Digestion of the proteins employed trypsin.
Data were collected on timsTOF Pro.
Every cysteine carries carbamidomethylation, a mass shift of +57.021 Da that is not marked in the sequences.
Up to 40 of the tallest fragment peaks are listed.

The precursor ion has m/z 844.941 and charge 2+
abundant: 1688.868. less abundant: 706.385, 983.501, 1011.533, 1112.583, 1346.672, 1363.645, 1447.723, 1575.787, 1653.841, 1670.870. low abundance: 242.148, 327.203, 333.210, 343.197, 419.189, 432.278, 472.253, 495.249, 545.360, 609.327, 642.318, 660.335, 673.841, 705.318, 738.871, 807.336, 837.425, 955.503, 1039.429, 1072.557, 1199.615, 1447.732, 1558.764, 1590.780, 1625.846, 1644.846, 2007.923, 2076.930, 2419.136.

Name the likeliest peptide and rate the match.
1. IQTFSTPAHPSALYR, probability 99%

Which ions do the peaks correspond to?
609.327 -> y5; 706.385 -> y6; 1011.533 -> y9; 1112.583 -> y10; 1199.615 -> y11; 1346.672 -> y12; 673.841 -> y12++; 1447.732 -> y13; 1575.787 -> y14; 242.148 -> b2; 343.197 -> b3; 983.501 -> b9; 1558.764 -> y14-NH3; 472.253 -> b4-H2O; 660.335 -> b6-H2O; 955.503 -> a9; 1688.868 -> p
Another precursor seems to contribute: VNLSGM[+15.9949]SPNNDLVVSK, 2+, precursor 845.42. Ions: 327.203 -> b3; 333.210 -> y3; 432.278 -> y4; 545.360 -> y5; 705.318 -> b7; 1072.557 -> y10; 1363.645 -> y13; 1590.780 -> y15